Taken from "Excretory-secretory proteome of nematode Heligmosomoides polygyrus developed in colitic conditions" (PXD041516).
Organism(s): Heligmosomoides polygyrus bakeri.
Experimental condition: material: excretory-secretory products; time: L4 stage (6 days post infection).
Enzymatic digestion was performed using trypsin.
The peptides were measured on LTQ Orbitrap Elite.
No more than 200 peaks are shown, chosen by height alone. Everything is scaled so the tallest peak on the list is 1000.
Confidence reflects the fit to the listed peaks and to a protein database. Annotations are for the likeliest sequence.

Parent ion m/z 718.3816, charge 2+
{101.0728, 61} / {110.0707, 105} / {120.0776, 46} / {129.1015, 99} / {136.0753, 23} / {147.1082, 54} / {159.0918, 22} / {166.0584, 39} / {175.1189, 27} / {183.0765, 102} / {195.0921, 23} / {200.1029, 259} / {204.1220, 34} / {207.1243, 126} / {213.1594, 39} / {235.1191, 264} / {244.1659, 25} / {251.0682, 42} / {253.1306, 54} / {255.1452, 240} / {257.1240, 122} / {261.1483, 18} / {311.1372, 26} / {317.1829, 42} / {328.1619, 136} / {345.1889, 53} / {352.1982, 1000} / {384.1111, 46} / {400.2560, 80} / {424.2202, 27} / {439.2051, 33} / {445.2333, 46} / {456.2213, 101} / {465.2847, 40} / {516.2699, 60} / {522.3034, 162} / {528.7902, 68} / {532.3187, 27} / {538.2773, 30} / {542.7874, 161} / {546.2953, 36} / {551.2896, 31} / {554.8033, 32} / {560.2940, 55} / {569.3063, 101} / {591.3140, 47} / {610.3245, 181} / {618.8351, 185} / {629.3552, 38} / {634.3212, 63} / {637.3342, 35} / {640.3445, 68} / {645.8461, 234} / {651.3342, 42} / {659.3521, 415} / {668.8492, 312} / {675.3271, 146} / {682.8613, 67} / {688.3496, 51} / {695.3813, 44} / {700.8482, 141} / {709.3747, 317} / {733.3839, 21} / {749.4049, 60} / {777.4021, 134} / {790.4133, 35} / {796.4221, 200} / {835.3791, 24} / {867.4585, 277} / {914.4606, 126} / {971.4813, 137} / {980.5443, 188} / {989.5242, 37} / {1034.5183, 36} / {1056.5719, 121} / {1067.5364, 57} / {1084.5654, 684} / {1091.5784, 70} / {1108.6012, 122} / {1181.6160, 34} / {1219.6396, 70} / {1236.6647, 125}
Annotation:
* 110.0707 = imm H
* 183.0765 = b(2)-NH3
* 200.1029 = b(2)
* 207.1243 = int. PH-CO
* 235.1191 = int. PH
* 255.1452 = y(2)
* 257.1240 = int. QQ
* 311.1372 = b(3)-NH3
* 328.1619 = b(3)
* 352.1982 = y(3)
* 445.2333 = int. HHGL
* 456.2213 = b(4)
* 465.2847 = y(4)
* 522.3034 = y(5)
* 542.7874 = b(10) 2+
* 546.2953 = y(10)-NH3 2+
* 551.2896 = b(5)-H2O
* 554.8033 = y(10) 2+
* 569.3063 = b(5)
* 591.3140 = b(11) 2+
* 610.3245 = y(11)-NH3 2+
* 618.8351 = y(11) 2+
* 640.3445 = b(6)
* 651.3342 = b(12)-NH3 2+
* 682.8613 = y(12) 2+
* 709.3747 = precursor-H2O 2+
* 749.4049 = a(7)
* 777.4021 = b(7)
* 796.4221 = y(7)
* 867.4585 = y(8)
* 914.4606 = b(8)
* 971.4813 = b(9)
* 980.5443 = y(9)
* 1056.5719 = a(10)
* 1067.5364 = b(10)-NH3
* 1084.5654 = b(10)
* 1091.5784 = y(10)-NH3
* 1108.6012 = y(10)
* 1181.6160 = b(11)
* 1219.6396 = y(11)-NH3
* 1236.6647 = y(11)
Peptide call: AQQQLAHHGLPHV
Estimated probability: 0.99
Elemental formula: C63H98N22O17; Monoisotopic mass: 1434.7480 Da; Explained intensity: 70%; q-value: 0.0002; Source protein: Myoglobin-1 (myb-1, G3C8V8); Protein positions: 164-176; Specificity: one end was not made by the enzyme; Order not shown by the fragments: H12-V13